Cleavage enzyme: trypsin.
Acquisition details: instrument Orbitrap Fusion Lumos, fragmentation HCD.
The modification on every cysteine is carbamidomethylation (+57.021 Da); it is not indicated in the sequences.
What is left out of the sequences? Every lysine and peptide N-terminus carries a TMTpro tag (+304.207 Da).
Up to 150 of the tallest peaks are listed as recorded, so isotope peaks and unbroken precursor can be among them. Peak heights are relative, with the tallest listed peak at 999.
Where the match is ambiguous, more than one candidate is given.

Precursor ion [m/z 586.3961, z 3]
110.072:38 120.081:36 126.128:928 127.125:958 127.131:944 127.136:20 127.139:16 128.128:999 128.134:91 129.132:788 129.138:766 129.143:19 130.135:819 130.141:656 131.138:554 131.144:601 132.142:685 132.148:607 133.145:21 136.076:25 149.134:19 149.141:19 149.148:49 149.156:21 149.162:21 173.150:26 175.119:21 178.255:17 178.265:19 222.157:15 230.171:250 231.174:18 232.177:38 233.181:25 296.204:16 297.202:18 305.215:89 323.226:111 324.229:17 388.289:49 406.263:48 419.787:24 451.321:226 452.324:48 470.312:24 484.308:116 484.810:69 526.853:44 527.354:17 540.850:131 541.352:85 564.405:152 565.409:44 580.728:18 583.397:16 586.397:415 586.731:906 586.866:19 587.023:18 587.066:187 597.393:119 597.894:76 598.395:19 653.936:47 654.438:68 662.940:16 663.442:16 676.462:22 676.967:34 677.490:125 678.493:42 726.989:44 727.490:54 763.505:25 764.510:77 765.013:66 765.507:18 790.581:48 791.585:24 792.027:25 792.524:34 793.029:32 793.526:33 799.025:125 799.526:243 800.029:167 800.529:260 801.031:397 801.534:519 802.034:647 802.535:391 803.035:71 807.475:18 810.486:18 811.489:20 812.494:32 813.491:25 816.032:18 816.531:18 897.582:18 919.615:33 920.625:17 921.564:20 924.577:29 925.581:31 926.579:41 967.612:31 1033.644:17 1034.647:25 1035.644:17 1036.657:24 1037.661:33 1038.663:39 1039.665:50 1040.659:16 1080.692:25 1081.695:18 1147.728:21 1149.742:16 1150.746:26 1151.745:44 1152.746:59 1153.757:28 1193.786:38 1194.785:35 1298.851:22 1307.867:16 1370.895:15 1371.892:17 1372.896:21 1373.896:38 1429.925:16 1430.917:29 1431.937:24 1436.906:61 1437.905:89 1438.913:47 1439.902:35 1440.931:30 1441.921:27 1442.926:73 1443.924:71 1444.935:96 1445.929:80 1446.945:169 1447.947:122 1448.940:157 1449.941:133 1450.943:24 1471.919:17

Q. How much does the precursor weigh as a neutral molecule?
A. In daltons, 1756.166, from (m/z − 1.00728) × 3.

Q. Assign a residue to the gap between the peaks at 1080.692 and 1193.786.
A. The step is 113.094; leucine or isoleucine (L/I) has residue mass 113.084 and matches it.

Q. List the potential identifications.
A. {"TKEILLK": "very strong"}

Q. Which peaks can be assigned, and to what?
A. 126.128 (tag reporter), 127.125 (tag reporter), 127.131 (tag reporter), 127.136 (tag reporter), 127.139 (tag reporter), 128.128 (tag reporter), 128.134 (tag reporter), 129.132 (tag reporter), 129.138 (tag reporter), 129.143 (tag reporter), 130.135 (tag reporter), 130.141 (tag reporter), 131.138 (tag reporter), 131.144 (tag reporter), 132.142 (tag reporter), 132.148 (tag reporter), 133.145 (tag reporter), 305.215 (intact tag), 406.263 (b1), 419.787 (b2++), 451.321 (y1), 452.324 (y1 M+1), 484.308 (b3++), 484.810 (b3++ M+1), 540.850 (b4++), 541.352 (b4++ M+1), 564.405 (y2), 565.409 (y2 M+1), 586.397 (prec+++), 597.393 (b5++), 597.894 (b5++ M+1), 598.395 (b5++ M+2), 653.936 (b6++), 654.438 (b6++ M+1), 676.462 (y6++), 676.967 (y6++ M+1), 677.490 (y3), 678.493 (y3 M+1), 790.581 (y4), 791.585 (y4 M+1), 919.615 (y5), 920.625 (y5 M+1), 967.612 (b3), 1080.692 (b4), 1081.695 (b4 M+1), 1193.786 (b5), 1194.785 (b5 M+1)